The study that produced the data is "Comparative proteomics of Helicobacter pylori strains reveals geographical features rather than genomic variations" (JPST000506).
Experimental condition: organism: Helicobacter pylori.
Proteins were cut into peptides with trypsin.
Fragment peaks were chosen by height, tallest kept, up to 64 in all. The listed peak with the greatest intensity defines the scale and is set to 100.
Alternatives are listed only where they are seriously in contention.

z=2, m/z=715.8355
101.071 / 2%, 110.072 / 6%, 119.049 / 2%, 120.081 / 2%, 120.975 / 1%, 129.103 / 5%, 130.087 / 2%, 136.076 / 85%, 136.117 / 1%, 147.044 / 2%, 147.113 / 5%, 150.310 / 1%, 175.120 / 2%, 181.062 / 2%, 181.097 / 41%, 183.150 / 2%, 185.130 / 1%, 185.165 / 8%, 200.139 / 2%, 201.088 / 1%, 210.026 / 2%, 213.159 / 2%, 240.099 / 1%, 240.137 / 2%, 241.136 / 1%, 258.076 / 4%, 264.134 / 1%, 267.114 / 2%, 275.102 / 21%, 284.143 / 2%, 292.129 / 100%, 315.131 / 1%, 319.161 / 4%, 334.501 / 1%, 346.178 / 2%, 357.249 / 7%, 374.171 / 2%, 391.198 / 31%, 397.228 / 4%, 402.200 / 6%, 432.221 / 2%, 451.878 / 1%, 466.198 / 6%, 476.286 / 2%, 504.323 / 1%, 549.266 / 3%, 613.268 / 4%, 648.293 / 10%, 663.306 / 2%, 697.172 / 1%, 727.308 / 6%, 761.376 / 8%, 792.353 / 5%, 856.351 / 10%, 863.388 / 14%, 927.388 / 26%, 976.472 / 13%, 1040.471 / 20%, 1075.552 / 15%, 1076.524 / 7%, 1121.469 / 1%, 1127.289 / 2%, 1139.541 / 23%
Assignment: YQVIAENFM[+15.9949]GDK
ID confidence: 0.99
Modifications: oxidation on M9 | Monoisotopic mass: 1429.6548 Da | Matched intensity: 74% | Bond coverage: 9 of 11 | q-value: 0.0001 | Residues whose order the peaks leave open: Y1-Q2, G10-D11
Peaks accounted for: 101.071 [imm. Q], 120.081 [imm. F], 129.103 [y1-H2O+], 130.087 [y1-NH3+], 136.076 [imm. Y], 147.113 [y1+], 185.130 [int. IA], 185.165 [int. VI-CO], 201.088 [int. AE], 213.159 [int. VI], 264.134 [a2+], 275.102 [b2-NH3+], 292.129 [b2+], 315.131 [int. AEN], 319.161 [y3+], 374.171 [b3-NH3+], 391.198 [b3+], 402.200 [y4-CH4SO+], 466.198 [y4+], 549.266 [y5-CH4SO+], 613.268 [y5+], 663.306 [y6-CH4SO+], 727.308 [y6+], 792.353 [y7-CH4SO+], 856.351 [y7+], 863.388 [y8-CH4SO+], 927.388 [y8+], 976.472 [y9-CH4SO+], 1040.471 [y9+], 1139.541 [y10+]